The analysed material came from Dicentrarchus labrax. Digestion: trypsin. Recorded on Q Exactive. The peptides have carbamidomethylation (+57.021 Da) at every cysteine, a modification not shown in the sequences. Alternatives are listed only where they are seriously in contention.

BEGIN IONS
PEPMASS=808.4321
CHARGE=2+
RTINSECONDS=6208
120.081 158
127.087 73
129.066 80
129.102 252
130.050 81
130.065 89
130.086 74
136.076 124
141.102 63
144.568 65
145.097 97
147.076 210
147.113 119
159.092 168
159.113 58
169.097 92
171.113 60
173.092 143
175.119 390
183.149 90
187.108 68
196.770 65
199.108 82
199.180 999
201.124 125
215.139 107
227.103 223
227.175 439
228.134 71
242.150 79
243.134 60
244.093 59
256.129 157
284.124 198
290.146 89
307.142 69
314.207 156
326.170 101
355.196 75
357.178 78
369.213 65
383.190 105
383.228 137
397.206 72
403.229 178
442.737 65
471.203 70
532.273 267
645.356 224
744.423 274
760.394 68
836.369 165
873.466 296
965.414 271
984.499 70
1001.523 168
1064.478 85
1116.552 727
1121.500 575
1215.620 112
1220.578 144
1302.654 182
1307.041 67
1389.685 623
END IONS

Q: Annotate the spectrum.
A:
175.119: y1
290.146: y2
403.229: y3
532.273: y4
645.356: y5
744.423: y6
873.466: y7
1001.523: y8
1116.552: y9
1215.620: y10
1302.654: y11
1389.685: y12
227.175: b2
314.207: b3
984.499: y8-NH3
383.228: b4-H2O
199.180: a2
159.113: internal-SV-CO
169.097: internal-SV-H2O
187.108: internal-SV
201.124: internal-IS
215.139: internal-LE-CO
243.134: internal-LE
244.093: internal-DQ
357.178: internal-QEV

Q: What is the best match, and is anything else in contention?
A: LISSVDQEVLELDR (0.99)

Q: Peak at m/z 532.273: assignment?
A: m/z 532.273 corresponds to y4, i.e. the last 4 residues (ELDR), charge 1+.

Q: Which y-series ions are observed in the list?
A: y1, y2, y3, y4, y5, y6, y7, y8, y9, y10, y11 and y12.